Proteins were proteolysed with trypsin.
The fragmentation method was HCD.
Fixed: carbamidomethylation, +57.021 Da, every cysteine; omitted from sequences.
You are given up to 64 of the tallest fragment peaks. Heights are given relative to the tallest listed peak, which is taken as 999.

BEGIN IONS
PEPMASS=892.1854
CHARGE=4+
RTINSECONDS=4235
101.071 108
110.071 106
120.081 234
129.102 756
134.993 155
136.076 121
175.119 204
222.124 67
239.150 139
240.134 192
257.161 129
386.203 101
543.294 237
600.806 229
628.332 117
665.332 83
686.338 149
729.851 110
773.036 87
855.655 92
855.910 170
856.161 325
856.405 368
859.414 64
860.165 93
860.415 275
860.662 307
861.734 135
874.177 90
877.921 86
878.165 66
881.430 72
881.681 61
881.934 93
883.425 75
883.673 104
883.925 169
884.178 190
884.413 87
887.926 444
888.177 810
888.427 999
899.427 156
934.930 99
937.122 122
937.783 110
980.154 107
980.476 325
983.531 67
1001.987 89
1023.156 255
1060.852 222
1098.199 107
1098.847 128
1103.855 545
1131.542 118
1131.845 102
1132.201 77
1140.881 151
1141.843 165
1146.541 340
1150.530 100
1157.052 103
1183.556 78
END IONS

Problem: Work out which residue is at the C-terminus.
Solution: R (arginine).

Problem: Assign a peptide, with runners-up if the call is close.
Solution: {"KQELEEILHEMEARLEEEEDRGQQLQAER": "99%"}

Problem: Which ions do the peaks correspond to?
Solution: 175.119 = y1; 543.294 = y9++; 600.806 = y10++; 665.332 = y11++; 729.851 = y12++; 686.338 = y17+++; 773.036 = y19+++; 861.734 = y21+++; 899.427 = y22+++; 937.122 = y23+++; 1023.156 = y25+++; 1060.852 = y26+++; 1103.855 = y27+++; 1146.541 = y28+++; 860.165 = y28++++; 257.161 = b2; 386.203 = b3; 628.332 = b5; 983.531 = b8; 1183.556 = b19++; 1150.530 = y19-NH3++; 239.150 = b2-H2O; 240.134 = b2-NH3; 120.081 = b2-H2O++; 860.415 = b14-NH3++; 887.926 = parent-NH3++++; 101.071 = imm. Q; 110.071 = imm. H; 888.177 = parent-NH3++++ 13C; 888.427 = parent-NH3++++ 13C2